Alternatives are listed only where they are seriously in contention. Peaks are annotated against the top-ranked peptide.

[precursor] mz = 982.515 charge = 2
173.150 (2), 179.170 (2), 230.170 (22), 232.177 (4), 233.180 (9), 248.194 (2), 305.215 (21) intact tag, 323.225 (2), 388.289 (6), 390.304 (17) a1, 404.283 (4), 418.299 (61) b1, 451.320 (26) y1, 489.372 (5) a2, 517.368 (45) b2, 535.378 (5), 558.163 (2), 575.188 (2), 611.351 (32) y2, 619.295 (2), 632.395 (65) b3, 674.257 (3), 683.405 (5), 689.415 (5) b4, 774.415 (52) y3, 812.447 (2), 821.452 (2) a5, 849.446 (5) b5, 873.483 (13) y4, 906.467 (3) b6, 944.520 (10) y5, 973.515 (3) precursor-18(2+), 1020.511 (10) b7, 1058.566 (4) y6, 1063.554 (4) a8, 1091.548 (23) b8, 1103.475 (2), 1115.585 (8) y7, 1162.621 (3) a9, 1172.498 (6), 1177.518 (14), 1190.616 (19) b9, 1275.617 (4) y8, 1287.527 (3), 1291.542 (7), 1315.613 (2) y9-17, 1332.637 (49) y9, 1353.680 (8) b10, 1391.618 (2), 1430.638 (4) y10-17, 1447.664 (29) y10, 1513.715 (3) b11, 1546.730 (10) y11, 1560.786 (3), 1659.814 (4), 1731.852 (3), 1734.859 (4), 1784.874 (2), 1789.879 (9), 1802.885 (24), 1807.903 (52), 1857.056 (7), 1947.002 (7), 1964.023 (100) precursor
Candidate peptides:
#1 [+304.2071]-LVN[+0.9840]GC[+57.0215]GNAVYC[+57.0215]K[+304.2071] (near certain)
Chemical formula: C72[13C]14H140N18[15N]4O25S2
Calculated monoisotopic mass: 1963.0152 Da
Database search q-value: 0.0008
Source protein: Catalase (CAT, A0A9F2WGG4)
Species: Python bivittatus
Neutral mass: 1963.015 Da

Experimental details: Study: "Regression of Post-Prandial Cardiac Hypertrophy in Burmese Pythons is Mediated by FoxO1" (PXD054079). Sample from Python bivittatus. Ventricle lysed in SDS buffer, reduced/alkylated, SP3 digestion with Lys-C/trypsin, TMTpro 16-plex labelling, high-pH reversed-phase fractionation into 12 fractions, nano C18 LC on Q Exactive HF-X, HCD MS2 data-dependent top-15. Proteins were cut into peptides with trypsin. Instrument of acquisition: Q Exactive HF-X. Fragments with a clear isotope pattern were recalculated as singly charged ions.